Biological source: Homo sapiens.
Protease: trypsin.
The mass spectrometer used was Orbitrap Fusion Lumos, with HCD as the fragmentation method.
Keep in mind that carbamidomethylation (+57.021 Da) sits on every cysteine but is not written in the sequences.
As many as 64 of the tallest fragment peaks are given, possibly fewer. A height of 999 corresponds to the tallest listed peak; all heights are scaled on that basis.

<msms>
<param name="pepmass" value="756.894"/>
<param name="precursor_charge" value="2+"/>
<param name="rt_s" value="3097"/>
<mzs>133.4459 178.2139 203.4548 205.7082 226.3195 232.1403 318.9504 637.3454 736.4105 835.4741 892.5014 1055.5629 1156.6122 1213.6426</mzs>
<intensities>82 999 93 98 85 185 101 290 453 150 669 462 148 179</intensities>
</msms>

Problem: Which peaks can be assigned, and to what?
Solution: [(232.1403, "y2 +GR"), (637.3454, "y4 +YK[GG]"), (736.4105, "y5 +V"), (835.4741, "y6 +V"), (892.5014, "y7 +G"), (1055.5629, "y8 +Y"), (1156.6122, "y9 +T"), (1213.6426, "y10 +G")]

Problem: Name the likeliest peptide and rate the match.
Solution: IGEGTYGVVYK[GG]GR
How sure: 99%

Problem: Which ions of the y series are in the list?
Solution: y2, y4, y5, y6, y7, y8, y9 and y10.

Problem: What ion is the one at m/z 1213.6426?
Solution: Assignment for m/z 1213.6426: y10, i.e. the last 10 residues (GTYGVVYKGR), charge 1+.

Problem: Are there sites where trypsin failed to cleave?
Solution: No missed sites.

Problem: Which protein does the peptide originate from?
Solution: Cyclin-dependent kinase 1 (CDK1, P06493), residues 10 to 22.